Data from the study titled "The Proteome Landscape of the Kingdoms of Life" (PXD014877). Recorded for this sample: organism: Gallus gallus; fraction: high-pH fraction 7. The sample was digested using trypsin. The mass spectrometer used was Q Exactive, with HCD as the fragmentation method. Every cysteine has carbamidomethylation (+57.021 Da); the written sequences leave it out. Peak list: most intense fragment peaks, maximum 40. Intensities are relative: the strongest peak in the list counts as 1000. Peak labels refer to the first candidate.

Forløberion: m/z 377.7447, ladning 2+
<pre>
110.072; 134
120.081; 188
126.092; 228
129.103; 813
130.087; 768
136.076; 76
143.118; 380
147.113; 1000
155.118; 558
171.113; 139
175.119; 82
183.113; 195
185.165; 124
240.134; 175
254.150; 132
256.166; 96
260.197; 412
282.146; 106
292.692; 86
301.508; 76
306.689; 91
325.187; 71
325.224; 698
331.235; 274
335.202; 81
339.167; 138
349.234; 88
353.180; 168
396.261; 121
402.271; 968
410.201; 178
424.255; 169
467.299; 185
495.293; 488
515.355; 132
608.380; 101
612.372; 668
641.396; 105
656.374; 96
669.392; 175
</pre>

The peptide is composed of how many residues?
8 amino acid residues.

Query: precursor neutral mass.
It is 753.475 Da, since (m/z − 1.00728) × 2 gives that value.

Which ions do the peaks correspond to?
147.113 y1 +K, 260.197 y2 +L, 331.235 y3 +A, 402.271 y4 +A, 515.355 y5 +L, 292.692 y6^2 +S(-h2o), 349.234 y7^2 +L, 171.113 b2 +GL, 240.134 b3 +S(-h2o), 424.255 b5 +LA, 495.293 b6 +A, 608.380 b7 +L, 129.103 y1-18, 130.087 y1-17, 143.118 a2, 396.261 a5, 467.299 a6, 155.118 int(LS(-h2o)-28), 183.113 int(LS(-h2o)), 254.150 int(S(-h2o)LA), 256.166 int(LAA), 325.187 int(S(-h2o)LAA)

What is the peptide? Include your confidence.
GLS(-h2o)LAALK
Estimated probability: 0.90

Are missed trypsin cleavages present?
Count: 0.